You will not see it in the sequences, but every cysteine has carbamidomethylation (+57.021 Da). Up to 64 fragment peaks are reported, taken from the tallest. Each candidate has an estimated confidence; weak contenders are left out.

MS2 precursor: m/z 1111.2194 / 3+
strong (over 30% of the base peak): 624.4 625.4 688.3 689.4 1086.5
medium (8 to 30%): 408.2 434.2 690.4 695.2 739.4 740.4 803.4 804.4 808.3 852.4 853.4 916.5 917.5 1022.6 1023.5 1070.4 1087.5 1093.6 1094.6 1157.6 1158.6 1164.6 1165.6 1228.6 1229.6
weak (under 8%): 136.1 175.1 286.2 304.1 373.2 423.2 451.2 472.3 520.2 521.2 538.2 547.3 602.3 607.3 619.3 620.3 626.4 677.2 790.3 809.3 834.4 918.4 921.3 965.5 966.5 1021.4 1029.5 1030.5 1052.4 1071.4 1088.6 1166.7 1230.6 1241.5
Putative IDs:
1. STDFSVGYNVITGEYEDLIAAGILDPAM[Oxidation]VVR	high, 90%
Molecular formula: C148H231N35O50S
Monoisotopic mass: 3330.6330 Da
Cleavages seen: 14 of 30
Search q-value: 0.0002
Protein's organism: Trichodesmium erythraeum
Observed mass: 3330.636 Da
Peak assignments:
175.1: y1
373.2: y3
520.2: y4
688.3: y6
803.4: y7
916.5: y8
1029.5: y9
1086.5: y10
1157.6: y11
1228.6: y12
304.1: b3
451.2: b4
538.2: b5
1070.4: b10
619.3: b6-H2O
808.3: b15-H2O 2+
423.2: a4
136.1: immonium Y
689.4: y6 13C
804.4: y7 13C
917.5: y8 13C
1071.4: b10 13C
1087.5: y10 13C
1158.6: y11 13C
1229.6: y12 13C

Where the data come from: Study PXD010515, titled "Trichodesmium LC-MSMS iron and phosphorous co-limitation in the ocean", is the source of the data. This sample is of Trichodesmium erythraeum IMS101 origin. Conditions of this sample: strain: IMS101. Protein cleavage by trypsin. Acquisition instrument: Orbitrap Fusion. The fragment scans are low resolution (about ±0.5 m/z).